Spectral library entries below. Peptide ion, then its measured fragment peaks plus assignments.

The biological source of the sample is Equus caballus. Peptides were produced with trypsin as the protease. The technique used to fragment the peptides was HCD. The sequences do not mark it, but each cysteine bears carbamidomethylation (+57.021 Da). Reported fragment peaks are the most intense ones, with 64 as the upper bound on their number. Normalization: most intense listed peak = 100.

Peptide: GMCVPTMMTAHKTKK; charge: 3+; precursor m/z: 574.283
> 140.070	5
> 141.102	7
> 147.113	31 "y1"
> 161.074	39 "a2"
> 169.097	12
> 171.113	29
> 175.119	12
> 181.097	21
> 185.092	14
> 189.069	22 "b2"
> 195.076	37
> 199.108	46
> 203.103	15
> 209.104	5
> 213.087	66
> 215.085	15
> 227.103	20
> 231.097	13
> 232.111	90
> 258.090	40
> 260.106	14
> 266.161	15
> 284.123	13
> 307.143	25
> 312.137	23 "int PTM-H2O"
> 326.171	14
> 330.148	17 "int PTM"
> 349.099	38 "b3"
> 355.162	15
> 357.158	11 "int CVP"
> 376.257	6 "y3"
> 378.181	12
> 398.203	6
> 402.189	53
> 426.197	12
> 438.245	5 "int TAHK"
> 449.218	13
> 462.239	12
> 497.235	17
> 504.349	6 "y4"
> 525.348	7
> 538.290	5 "y9++"
> 564.289	6
> 577.275	47
> 588.813	15 "y10++"
> 593.811	6
> 628.337	7 "y11-H2O++"
> 628.834	14 "y11-NH3++"
> 637.341	57 "y11++"
> 641.408	18 "y5"
> 686.876	6 "y12++"
> 689.309	7
> 706.317	25
> 712.450	10 "y6"
> 803.371	100
> 813.495	23 "y7"
> 898.426	13
> 916.453	11
> 944.546	23
> 945.530	12
> 1075.575	17 "y9"
> 1176.624	16 "y10"
> 1273.665	25 "y11"
> 1274.684	14
Confidence: 99%

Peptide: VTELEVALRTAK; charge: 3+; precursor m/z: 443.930
> 140.071	15
> 143.082	29
> 143.118	20
> 147.113	41 "y1"
> 155.118	9
> 159.091	21
> 161.092	16
> 164.110	9
> 168.066	9
> 170.060	23
> 173.129	50 "a2"
> 183.113	34 "b2-H2O"
> 185.092	22
> 187.107	11
> 188.074	9
> 191.085	16
> 197.128	33
> 201.124	61 "b2"
> 203.103	50
> 205.629	10
> 213.087	33
> 215.139	69
> 225.123	15
> 229.118	17
> 231.097	68
> 233.095	9
> 243.134	40
> 246.181	9
> 251.151	10
> 253.094	10
> 258.158	16
> 275.125	16
> 285.134	14
> 312.156	20 "b3-H2O"
> 344.180	12 "int TEL"
> 354.167	10
> 388.712	10
> 411.247	16
> 412.227	11
> 428.260	10
> 431.240	17
> 435.266	10 "y8-H2O++"
> 438.246	24
> 439.243	24
> 456.257	25
> 475.299	18 "y4"
> 481.248	9
> 500.813	13 "y9++"
> 502.767	16
> 516.764	19
> 527.331	16
> 531.325	23
> 555.327	14
> 568.300	12
> 588.387	27 "y5"
> 621.382	16
> 630.393	21
> 642.397	14 "y6-NH3"
> 659.420	100 "y6"
> 741.459	12 "y7-NH3"
> 758.489	93 "y7"
> 759.480	21
> 869.521	16 "y8-H2O"
> 887.532	76 "y8"
Confidence: 99%